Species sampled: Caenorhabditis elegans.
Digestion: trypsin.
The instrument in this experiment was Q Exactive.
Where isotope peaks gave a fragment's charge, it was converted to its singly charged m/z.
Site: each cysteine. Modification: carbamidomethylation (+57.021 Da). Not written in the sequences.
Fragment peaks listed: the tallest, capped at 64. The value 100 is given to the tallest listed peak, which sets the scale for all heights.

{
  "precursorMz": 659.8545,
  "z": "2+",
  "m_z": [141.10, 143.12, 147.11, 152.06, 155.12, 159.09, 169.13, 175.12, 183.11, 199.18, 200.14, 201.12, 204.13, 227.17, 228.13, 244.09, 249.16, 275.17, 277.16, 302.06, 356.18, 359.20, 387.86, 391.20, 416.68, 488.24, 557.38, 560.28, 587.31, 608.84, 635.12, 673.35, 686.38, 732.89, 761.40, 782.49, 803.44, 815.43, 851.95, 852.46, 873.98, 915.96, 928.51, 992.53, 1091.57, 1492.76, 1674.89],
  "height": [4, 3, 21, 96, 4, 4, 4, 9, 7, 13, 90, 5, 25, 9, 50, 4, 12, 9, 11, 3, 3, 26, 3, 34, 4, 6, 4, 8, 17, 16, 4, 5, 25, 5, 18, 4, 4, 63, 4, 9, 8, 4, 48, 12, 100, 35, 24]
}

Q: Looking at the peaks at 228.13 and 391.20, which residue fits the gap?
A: Delta = 163.07; match: tyrosine (Y) (residue mass 163.06).

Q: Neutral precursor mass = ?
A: M = (m/z − 1.00728) × 2 = 1317.694 Da.

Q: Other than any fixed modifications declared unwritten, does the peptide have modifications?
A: Negative.

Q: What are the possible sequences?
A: NIYIEVVEPSR
Estimated confidence: 0.99
Other candidates: none

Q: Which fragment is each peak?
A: {"175.12": "y1", "200.14": "a2", "228.13": "b2", "249.16": "int IY-CO", "277.16": "int IY", "359.20": "y3", "391.20": "b3", "488.24": "y4", "587.31": "y5", "686.38": "y6", "815.43": "y7", "928.51": "y8", "1091.57": "y9"}

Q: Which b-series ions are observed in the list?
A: b2 and b3.

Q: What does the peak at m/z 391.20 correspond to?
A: The ion at m/z 391.20 is b3, corresponding to the first 3 residues (NIY), charge 1+.